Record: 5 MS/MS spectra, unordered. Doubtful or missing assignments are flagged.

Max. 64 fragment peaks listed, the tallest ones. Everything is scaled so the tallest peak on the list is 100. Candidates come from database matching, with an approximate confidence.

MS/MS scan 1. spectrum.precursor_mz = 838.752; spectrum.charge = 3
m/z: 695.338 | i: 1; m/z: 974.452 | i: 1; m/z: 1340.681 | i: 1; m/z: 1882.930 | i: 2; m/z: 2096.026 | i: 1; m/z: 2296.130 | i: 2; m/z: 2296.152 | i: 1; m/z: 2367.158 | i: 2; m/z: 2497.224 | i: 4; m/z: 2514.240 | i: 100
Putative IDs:
- FASLDVTHAALVN[+0.9840]SLWHFGGNEK (prob. 0.50)
Annotated peaks:
m/z: 695.338 | i: 1 | ann: unassigned; m/z: 974.452 | i: 1 | ann: y8; m/z: 1340.681 | i: 1 | ann: b13; m/z: 1882.930 | i: 2 | ann: unassigned; m/z: 2096.026 | i: 1 | ann: y19; m/z: 2296.130 | i: 2 | ann: y21; m/z: 2296.152 | i: 1 | ann: unassigned; m/z: 2367.158 | i: 2 | ann: y22; m/z: 2497.224 | i: 4 | ann: unassigned; m/z: 2514.240 | i: 100 | ann: precursor

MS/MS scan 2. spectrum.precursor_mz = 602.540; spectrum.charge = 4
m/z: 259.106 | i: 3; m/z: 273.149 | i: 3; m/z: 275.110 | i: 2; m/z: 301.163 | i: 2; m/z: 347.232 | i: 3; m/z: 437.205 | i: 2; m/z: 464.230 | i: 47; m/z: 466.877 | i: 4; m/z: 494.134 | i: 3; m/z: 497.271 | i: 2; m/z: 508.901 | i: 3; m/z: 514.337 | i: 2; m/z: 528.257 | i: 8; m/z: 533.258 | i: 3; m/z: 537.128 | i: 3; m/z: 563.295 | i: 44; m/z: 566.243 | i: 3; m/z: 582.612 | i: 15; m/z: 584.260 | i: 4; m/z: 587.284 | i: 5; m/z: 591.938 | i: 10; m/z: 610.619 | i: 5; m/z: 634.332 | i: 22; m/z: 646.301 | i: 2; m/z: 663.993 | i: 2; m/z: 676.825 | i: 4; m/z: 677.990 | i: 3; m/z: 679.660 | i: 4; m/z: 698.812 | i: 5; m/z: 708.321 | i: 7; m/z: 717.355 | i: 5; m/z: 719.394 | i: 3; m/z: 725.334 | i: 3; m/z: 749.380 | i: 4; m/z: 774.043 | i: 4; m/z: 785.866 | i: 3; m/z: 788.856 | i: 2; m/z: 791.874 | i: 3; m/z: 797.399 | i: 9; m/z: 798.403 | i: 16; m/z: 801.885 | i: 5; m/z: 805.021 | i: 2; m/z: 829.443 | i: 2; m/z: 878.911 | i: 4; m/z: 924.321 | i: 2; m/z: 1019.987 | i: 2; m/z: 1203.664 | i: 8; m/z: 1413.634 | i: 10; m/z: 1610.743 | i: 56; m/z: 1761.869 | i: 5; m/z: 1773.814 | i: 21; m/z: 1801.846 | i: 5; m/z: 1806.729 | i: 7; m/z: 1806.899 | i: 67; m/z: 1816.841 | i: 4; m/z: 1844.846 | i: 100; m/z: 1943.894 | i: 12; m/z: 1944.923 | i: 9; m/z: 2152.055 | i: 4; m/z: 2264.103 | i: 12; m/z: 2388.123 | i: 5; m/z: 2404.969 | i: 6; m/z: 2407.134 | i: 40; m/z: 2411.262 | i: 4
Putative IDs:
- SGNLTEDDKHNNAK[+86.0368]YAVSMAR (prob. 0.30)
- SGNLTEDDK[+86.0368]HNNAKYAVSMAR (prob. 0.05)
These differ only in where the modification sits.
Annotated peaks under the best match:
m/z: 259.106 | i: 3 | ann: b3; m/z: 273.149 | i: 3 | ann: y5-18^2+; m/z: 275.110 | i: 2 | ann: unassigned; m/z: 301.163 | i: 2 | ann: unassigned; m/z: 347.232 | i: 3 | ann: unassigned; m/z: 437.205 | i: 2 | ann: unassigned; m/z: 464.230 | i: 47 | ann: y4; m/z: 466.877 | i: 4 | ann: unassigned; m/z: 494.134 | i: 3 | ann: unassigned; m/z: 497.271 | i: 2 | ann: y8-18^2+; m/z: 508.901 | i: 3 | ann: unassigned; m/z: 514.337 | i: 2 | ann: unassigned; m/z: 528.257 | i: 8 | ann: unassigned; m/z: 533.258 | i: 3 | ann: unassigned; m/z: 537.128 | i: 3 | ann: unassigned; m/z: 563.295 | i: 44 | ann: y5; m/z: 566.243 | i: 3 | ann: unassigned; m/z: 582.612 | i: 15 | ann: unassigned; m/z: 584.260 | i: 4 | ann: b6-18; m/z: 587.284 | i: 5 | ann: unassigned; m/z: 591.938 | i: 10 | ann: b15^3+; m/z: 610.619 | i: 5 | ann: unassigned; m/z: 634.332 | i: 22 | ann: y6; m/z: 646.301 | i: 2 | ann: unassigned; m/z: 663.993 | i: 2 | ann: unassigned; m/z: 676.825 | i: 4 | ann: unassigned; m/z: 677.990 | i: 3 | ann: unassigned; m/z: 679.660 | i: 4 | ann: unassigned; m/z: 698.812 | i: 5 | ann: b13^2+; m/z: 708.321 | i: 7 | ann: unassigned; m/z: 717.355 | i: 5 | ann: unassigned; m/z: 719.394 | i: 3 | ann: unassigned; m/z: 725.334 | i: 3 | ann: unassigned; m/z: 749.380 | i: 4 | ann: unassigned; m/z: 774.043 | i: 4 | ann: y20^3+; m/z: 785.866 | i: 3 | ann: unassigned; m/z: 788.856 | i: 2 | ann: unassigned; m/z: 791.874 | i: 3 | ann: unassigned; m/z: 797.399 | i: 9 | ann: y7; m/z: 798.403 | i: 16 | ann: unassigned; m/z: 801.885 | i: 5 | ann: unassigned; m/z: 805.021 | i: 2 | ann: unassigned; m/z: 829.443 | i: 2 | ann: unassigned; m/z: 878.911 | i: 4 | ann: unassigned; m/z: 924.321 | i: 2 | ann: unassigned; m/z: 1019.987 | i: 2 | ann: unassigned; m/z: 1203.664 | i: 8 | ann: unassigned; m/z: 1413.634 | i: 10 | ann: unassigned; m/z: 1610.743 | i: 56 | ann: b14; m/z: 1761.869 | i: 5 | ann: unassigned; m/z: 1773.814 | i: 21 | ann: b15; m/z: 1801.846 | i: 5 | ann: unassigned; m/z: 1806.729 | i: 7 | ann: unassigned; m/z: 1806.899 | i: 67 | ann: unassigned; m/z: 1816.841 | i: 4 | ann: a16; m/z: 1844.846 | i: 100 | ann: b16; m/z: 1943.894 | i: 12 | ann: b17; m/z: 1944.923 | i: 9 | ann: unassigned; m/z: 2152.055 | i: 4 | ann: unassigned; m/z: 2264.103 | i: 12 | ann: unassigned; m/z: 2388.123 | i: 5 | ann: unassigned; m/z: 2404.969 | i: 6 | ann: unassigned; m/z: 2407.134 | i: 40 | ann: precursor; m/z: 2411.262 | i: 4 | ann: unassigned

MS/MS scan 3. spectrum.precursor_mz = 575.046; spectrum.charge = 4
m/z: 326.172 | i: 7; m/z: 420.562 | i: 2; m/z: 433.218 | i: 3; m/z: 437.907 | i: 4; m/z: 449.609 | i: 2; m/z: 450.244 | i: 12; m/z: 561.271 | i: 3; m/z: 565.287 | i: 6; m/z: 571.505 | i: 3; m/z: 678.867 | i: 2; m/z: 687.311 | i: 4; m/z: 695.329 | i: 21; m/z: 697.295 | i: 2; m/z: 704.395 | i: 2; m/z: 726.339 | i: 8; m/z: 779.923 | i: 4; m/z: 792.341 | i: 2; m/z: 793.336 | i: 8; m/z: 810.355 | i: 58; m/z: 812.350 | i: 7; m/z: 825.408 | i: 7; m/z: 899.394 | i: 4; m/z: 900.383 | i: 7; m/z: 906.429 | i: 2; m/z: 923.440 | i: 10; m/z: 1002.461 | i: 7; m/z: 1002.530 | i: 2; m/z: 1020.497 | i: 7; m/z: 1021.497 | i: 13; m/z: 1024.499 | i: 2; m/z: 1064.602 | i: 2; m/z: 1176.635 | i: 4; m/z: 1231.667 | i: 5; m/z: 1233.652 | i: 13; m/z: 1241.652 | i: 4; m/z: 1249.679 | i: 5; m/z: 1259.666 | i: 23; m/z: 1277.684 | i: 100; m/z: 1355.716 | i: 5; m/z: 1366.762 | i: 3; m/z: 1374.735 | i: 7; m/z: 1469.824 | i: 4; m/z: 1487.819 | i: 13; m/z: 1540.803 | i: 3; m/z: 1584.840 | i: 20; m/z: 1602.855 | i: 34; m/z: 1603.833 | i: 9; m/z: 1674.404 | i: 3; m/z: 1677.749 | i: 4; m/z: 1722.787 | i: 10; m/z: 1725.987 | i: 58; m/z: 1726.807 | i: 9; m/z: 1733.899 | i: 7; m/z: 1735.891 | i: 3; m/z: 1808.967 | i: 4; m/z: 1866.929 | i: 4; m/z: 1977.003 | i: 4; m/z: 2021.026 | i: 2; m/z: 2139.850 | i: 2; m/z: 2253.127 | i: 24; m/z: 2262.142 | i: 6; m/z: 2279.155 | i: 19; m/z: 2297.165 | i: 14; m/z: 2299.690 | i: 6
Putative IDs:
- EK[+86.0368]LPVHKSGNTPLDMNQFR (prob. 0.40)
Annotated peaks:
m/z: 326.172 | i: 7 | ann: b2-18; m/z: 420.562 | i: 2 | ann: unassigned; m/z: 433.218 | i: 3 | ann: y3-17; m/z: 437.907 | i: 4 | ann: unassigned; m/z: 449.609 | i: 2 | ann: unassigned; m/z: 450.244 | i: 12 | ann: y3; m/z: 561.271 | i: 3 | ann: y9^2+; m/z: 565.287 | i: 6 | ann: unassigned; m/z: 571.505 | i: 3 | ann: unassigned; m/z: 678.867 | i: 2 | ann: b12-18^2+; m/z: 687.311 | i: 4 | ann: unassigned; m/z: 695.329 | i: 21 | ann: y5; m/z: 697.295 | i: 2 | ann: unassigned; m/z: 704.395 | i: 2 | ann: unassigned; m/z: 726.339 | i: 8 | ann: unassigned; m/z: 779.923 | i: 4 | ann: unassigned; m/z: 792.341 | i: 2 | ann: y6-18; m/z: 793.336 | i: 8 | ann: y6-17; m/z: 810.355 | i: 58 | ann: y6; m/z: 812.350 | i: 7 | ann: unassigned; m/z: 825.408 | i: 7 | ann: unassigned; m/z: 899.394 | i: 4 | ann: unassigned; m/z: 900.383 | i: 7 | ann: unassigned; m/z: 906.429 | i: 2 | ann: unassigned; m/z: 923.440 | i: 10 | ann: y7; m/z: 1002.461 | i: 7 | ann: unassigned; m/z: 1002.530 | i: 2 | ann: unassigned; m/z: 1020.497 | i: 7 | ann: y8; m/z: 1021.497 | i: 13 | ann: unassigned; m/z: 1024.499 | i: 2 | ann: unassigned; m/z: 1064.602 | i: 2 | ann: unassigned; m/z: 1176.635 | i: 4 | ann: b10; m/z: 1231.667 | i: 5 | ann: unassigned; m/z: 1233.652 | i: 13 | ann: unassigned; m/z: 1241.652 | i: 4 | ann: unassigned; m/z: 1249.679 | i: 5 | ann: unassigned; m/z: 1259.666 | i: 23 | ann: b11-18; m/z: 1277.684 | i: 100 | ann: b11; m/z: 1355.716 | i: 5 | ann: unassigned; m/z: 1366.762 | i: 3 | ann: unassigned; m/z: 1374.735 | i: 7 | ann: b12; m/z: 1469.824 | i: 4 | ann: unassigned; m/z: 1487.819 | i: 13 | ann: b13; m/z: 1540.803 | i: 3 | ann: unassigned; m/z: 1584.840 | i: 20 | ann: b14-18; m/z: 1602.855 | i: 34 | ann: b14; m/z: 1603.833 | i: 9 | ann: unassigned; m/z: 1674.404 | i: 3 | ann: unassigned; m/z: 1677.749 | i: 4 | ann: unassigned; m/z: 1722.787 | i: 10 | ann: unassigned; m/z: 1725.987 | i: 58 | ann: unassigned; m/z: 1726.807 | i: 9 | ann: unassigned; m/z: 1733.899 | i: 7 | ann: b15; m/z: 1735.891 | i: 3 | ann: unassigned; m/z: 1808.967 | i: 4 | ann: unassigned; m/z: 1866.929 | i: 4 | ann: unassigned; m/z: 1977.003 | i: 4 | ann: unassigned; m/z: 2021.026 | i: 2 | ann: unassigned; m/z: 2139.850 | i: 2 | ann: unassigned; m/z: 2253.127 | i: 24 | ann: unassigned; m/z: 2262.142 | i: 6 | ann: unassigned; m/z: 2279.155 | i: 19 | ann: unassigned; m/z: 2297.165 | i: 14 | ann: precursor; m/z: 2299.690 | i: 6 | ann: unassigned

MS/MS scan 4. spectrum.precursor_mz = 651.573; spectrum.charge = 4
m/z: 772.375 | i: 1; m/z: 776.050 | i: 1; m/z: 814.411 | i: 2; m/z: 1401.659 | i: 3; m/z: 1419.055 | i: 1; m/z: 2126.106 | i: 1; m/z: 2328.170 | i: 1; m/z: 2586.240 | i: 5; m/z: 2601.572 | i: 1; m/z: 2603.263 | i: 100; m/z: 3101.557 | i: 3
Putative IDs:
- YNAEKPK[+72.0211]NAIHTYTQAGSHMAAK (prob. 0.15)
- YNAEK[+72.0211]PKNAIHTYTQAGSHMAAK (prob. 0.15)
These differ only in where the modification sits.
Annotated peaks under the best match:
m/z: 772.375 | i: 1 | ann: y8; m/z: 776.050 | i: 1 | ann: y21^3+; m/z: 814.411 | i: 2 | ann: unassigned; m/z: 1401.659 | i: 3 | ann: unassigned; m/z: 1419.055 | i: 1 | ann: unassigned; m/z: 2126.106 | i: 1 | ann: y19; m/z: 2328.170 | i: 1 | ann: unassigned; m/z: 2586.240 | i: 5 | ann: unassigned; m/z: 2601.572 | i: 1 | ann: unassigned; m/z: 2603.263 | i: 100 | ann: precursor; m/z: 3101.557 | i: 3 | ann: unassigned

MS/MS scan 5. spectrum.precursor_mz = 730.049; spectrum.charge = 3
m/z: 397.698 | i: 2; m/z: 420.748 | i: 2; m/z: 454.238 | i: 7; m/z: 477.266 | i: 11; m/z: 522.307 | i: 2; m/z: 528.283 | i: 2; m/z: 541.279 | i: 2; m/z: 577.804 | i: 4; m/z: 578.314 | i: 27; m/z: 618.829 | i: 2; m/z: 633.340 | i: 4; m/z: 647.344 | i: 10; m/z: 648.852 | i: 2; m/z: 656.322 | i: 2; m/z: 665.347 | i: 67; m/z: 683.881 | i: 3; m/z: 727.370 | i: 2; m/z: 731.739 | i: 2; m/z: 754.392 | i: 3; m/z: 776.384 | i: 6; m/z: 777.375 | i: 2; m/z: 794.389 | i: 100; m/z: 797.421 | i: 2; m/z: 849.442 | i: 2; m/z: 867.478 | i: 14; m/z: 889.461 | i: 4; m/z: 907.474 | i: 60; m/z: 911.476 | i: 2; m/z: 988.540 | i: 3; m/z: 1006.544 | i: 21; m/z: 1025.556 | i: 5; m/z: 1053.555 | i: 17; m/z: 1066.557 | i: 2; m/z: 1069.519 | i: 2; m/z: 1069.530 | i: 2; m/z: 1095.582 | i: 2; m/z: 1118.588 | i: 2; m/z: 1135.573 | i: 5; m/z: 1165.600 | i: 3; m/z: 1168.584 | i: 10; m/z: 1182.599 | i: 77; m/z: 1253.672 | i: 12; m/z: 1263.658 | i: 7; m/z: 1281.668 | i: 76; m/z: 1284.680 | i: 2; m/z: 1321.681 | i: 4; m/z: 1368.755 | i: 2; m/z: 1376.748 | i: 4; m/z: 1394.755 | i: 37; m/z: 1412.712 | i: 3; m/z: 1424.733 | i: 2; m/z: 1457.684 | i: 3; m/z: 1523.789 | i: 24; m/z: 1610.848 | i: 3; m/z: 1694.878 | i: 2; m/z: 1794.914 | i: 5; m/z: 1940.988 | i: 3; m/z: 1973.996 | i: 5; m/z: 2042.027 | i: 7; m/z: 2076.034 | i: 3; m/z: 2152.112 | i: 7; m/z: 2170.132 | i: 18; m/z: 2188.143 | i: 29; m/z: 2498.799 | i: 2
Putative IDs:
- LTGLHK[+70.0419]M[+15.9949]WEVLESTTQTK (prob. 0.90)
Calculated mass: 2187.1246 Da | Cleavages seen: 12 of 17
Annotated peaks:
m/z: 397.698 | i: 2 | ann: y7^2+; m/z: 420.748 | i: 2 | ann: unassigned; m/z: 454.238 | i: 7 | ann: y8^2+; m/z: 477.266 | i: 11 | ann: y4; m/z: 522.307 | i: 2 | ann: b5; m/z: 528.283 | i: 2 | ann: int WEVL; m/z: 541.279 | i: 2 | ann: unassigned; m/z: 577.804 | i: 4 | ann: unassigned; m/z: 578.314 | i: 27 | ann: y5; m/z: 618.829 | i: 2 | ann: unassigned; m/z: 633.340 | i: 4 | ann: unassigned; m/z: 647.344 | i: 10 | ann: y6-18; m/z: 648.852 | i: 2 | ann: unassigned; m/z: 656.322 | i: 2 | ann: unassigned; m/z: 665.347 | i: 67 | ann: y6; m/z: 683.881 | i: 3 | ann: unassigned; m/z: 727.370 | i: 2 | ann: unassigned; m/z: 731.739 | i: 2 | ann: unassigned; m/z: 754.392 | i: 3 | ann: unassigned; m/z: 776.384 | i: 6 | ann: y7-18; m/z: 777.375 | i: 2 | ann: y7-17; m/z: 794.389 | i: 100 | ann: y7; m/z: 797.421 | i: 2 | ann: unassigned; m/z: 849.442 | i: 2 | ann: unassigned; m/z: 867.478 | i: 14 | ann: b7; m/z: 889.461 | i: 4 | ann: y8-18; m/z: 907.474 | i: 60 | ann: y8; m/z: 911.476 | i: 2 | ann: unassigned; m/z: 988.540 | i: 3 | ann: y9-18; m/z: 1006.544 | i: 21 | ann: y9; m/z: 1025.556 | i: 5 | ann: a8; m/z: 1053.555 | i: 17 | ann: b8; m/z: 1066.557 | i: 2 | ann: unassigned; m/z: 1069.519 | i: 2 | ann: unassigned; m/z: 1069.530 | i: 2 | ann: unassigned; m/z: 1095.582 | i: 2 | ann: unassigned; m/z: 1118.588 | i: 2 | ann: unassigned; m/z: 1135.573 | i: 5 | ann: y10; m/z: 1165.600 | i: 3 | ann: unassigned; m/z: 1168.584 | i: 10 | ann: unassigned; m/z: 1182.599 | i: 77 | ann: b9; m/z: 1253.672 | i: 12 | ann: a10; m/z: 1263.658 | i: 7 | ann: b10-18; m/z: 1281.668 | i: 76 | ann: b10; m/z: 1284.680 | i: 2 | ann: unassigned; m/z: 1321.681 | i: 4 | ann: y11; m/z: 1368.755 | i: 2 | ann: unassigned; m/z: 1376.748 | i: 4 | ann: b11-18; m/z: 1394.755 | i: 37 | ann: b11; m/z: 1412.712 | i: 3 | ann: unassigned; m/z: 1424.733 | i: 2 | ann: unassigned; m/z: 1457.684 | i: 3 | ann: unassigned; m/z: 1523.789 | i: 24 | ann: b12; m/z: 1610.848 | i: 3 | ann: b13; m/z: 1694.878 | i: 2 | ann: unassigned; m/z: 1794.914 | i: 5 | ann: b15-18; m/z: 1940.988 | i: 3 | ann: b16; m/z: 1973.996 | i: 5 | ann: y16; m/z: 2042.027 | i: 7 | ann: b17; m/z: 2076.034 | i: 3 | ann: unassigned; m/z: 2152.112 | i: 7 | ann: unassigned; m/z: 2170.132 | i: 18 | ann: unassigned; m/z: 2188.143 | i: 29 | ann: precursor; m/z: 2498.799 | i: 2 | ann: unassigned

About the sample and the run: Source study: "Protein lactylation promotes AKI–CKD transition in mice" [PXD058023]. The origin of the sample is Mus musculus. The enzyme used for digestion was trypsin. Tandem mass spectra were obtained on timsTOF Pro. The peak lists were processed by MaxQuant, which moves fragments of known charge to their 1+ m/z.